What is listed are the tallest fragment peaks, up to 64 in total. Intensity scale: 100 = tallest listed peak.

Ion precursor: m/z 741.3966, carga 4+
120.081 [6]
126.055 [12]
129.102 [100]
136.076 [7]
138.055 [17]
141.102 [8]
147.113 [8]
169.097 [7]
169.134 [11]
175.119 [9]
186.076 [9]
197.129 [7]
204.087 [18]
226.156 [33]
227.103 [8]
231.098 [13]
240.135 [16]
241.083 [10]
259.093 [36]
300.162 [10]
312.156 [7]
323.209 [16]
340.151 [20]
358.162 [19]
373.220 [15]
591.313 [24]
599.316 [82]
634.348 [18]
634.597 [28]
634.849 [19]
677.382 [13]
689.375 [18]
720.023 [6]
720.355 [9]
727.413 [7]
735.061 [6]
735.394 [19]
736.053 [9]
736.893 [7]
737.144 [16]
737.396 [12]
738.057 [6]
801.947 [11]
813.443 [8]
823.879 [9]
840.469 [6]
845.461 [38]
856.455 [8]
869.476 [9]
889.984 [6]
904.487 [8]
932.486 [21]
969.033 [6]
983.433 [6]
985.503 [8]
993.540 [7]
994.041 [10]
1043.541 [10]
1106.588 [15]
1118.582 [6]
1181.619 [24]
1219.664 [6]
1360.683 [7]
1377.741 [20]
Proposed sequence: EEVAPPKPEPASQPKPVPVEEKPEPTR
Est. probability: 98%
Runners-up: n/a
Modifications: none | Calculated mass: 2961.5448 Da | Error: +4.2 ppm | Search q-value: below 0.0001 | Order not shown by the fragments: P5-K7, P8-E9, P10-Q13, P14-K15, P16-V17, P18-V19, P23-E24, P25-T26
Assigned peaks: 175.12 (y1), 373.22 (y3), 599.32 (y5), 300.16 (y5^2), 727.41 (y6), 856.46 (y7), 985.50 (y8), 1181.62 (y10), 591.31 (y10^2), 1377.74 (y12), 689.38 (y12^2), 801.95 (y14^2), 993.54 (y18^2), 1106.59 (y20^2), 738.06 (y20^3), 845.46 (y23^3), 259.09 (b2), 358.16 (b3), 1360.68 (b13), 1118.58 (b21^2), 241.08 (b2-18), 340.15 (b3-18), 231.10 (a2), 736.89 (prec-18^4), 737.14 (prec-17^4), 141.10 (internal-AP-28), 169.10 (internal-AP), 169.13 (internal-PV-28), 197.13 (internal-PV), 226.16 (internal-PK), 227.10 (internal-PE), 323.21 (internal-PPK), 737.40 (prec-17^4 iso1), 994.04 (y18^2 iso1)

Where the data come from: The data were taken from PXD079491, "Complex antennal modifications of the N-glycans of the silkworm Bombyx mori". The sample was taken from Bombyx mori. Conditions of this sample: extract: HILIC glycopeptide enrichment, trypsin in-solution digest. For digestion, trypsin was used. Mass spectrometer Q Exactive HF, fragmentation HCD.